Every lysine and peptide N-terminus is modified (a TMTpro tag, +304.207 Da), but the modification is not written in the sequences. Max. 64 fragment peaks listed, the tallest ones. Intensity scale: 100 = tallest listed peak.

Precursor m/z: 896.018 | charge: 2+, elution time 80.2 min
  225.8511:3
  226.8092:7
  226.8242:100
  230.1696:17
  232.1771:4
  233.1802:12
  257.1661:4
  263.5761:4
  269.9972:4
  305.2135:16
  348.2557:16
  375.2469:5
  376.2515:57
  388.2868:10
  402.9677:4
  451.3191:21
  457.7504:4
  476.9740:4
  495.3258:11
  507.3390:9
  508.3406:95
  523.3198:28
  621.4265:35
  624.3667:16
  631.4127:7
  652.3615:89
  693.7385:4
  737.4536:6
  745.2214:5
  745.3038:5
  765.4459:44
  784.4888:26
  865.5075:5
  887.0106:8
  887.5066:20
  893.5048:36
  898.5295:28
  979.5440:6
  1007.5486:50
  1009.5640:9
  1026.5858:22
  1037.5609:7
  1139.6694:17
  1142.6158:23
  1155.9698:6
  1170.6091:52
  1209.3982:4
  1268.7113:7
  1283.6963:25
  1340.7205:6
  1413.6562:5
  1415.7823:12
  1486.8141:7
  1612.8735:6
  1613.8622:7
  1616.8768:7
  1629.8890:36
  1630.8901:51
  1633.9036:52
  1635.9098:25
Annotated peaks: tag ion = 305.2135, a1 = 348.2557, b1 = 376.2515, y1 = 451.3191, a2 = 495.3258, y2 = 508.3406, b2 = 523.3198, y3 = 621.4265, a3 = 624.3667, b3 = 652.3615, a4 = 737.4536, b4 = 765.4459, y4 = 784.4888, a5 = 865.5075, precursor-H2O²⁺ = 887.0106, precursor-NH3²⁺ = 887.5066, b5 = 893.5048, y5 = 898.5295, b6 = 1007.5486, y6-NH3 = 1009.5640, y6 = 1026.5858, y7 = 1139.6694, a7 = 1142.6158, b7 = 1170.6091, y8 = 1268.7113, b8 = 1283.6963, b9 = 1340.7205, y9 = 1415.7823
Proposed sequence: AFEIQNYIGK
Chance of being right: 99%
Runners-up: none
Mods: only the fixed ones | Elemental formula: C71[13C]14H133N15[15N]4O22 | Share of listed intensity explained: 64% | Backbone bonds with an ion: 9 of 9 | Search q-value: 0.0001 | Protein match: Ribosome-binding factor A (rbfA, Q6MMS5) | Residues: 75-84 | Protein's organism: Bdellovibrio bacteriovorus

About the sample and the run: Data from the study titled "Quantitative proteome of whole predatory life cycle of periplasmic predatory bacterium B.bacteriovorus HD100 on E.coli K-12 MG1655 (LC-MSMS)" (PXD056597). In terms of species, the sample is from Bdellovibrio bacteriovorus HD100. Proteins were proteolysed with trypsin. The mass spectrometer was Orbitrap Fusion Lumos.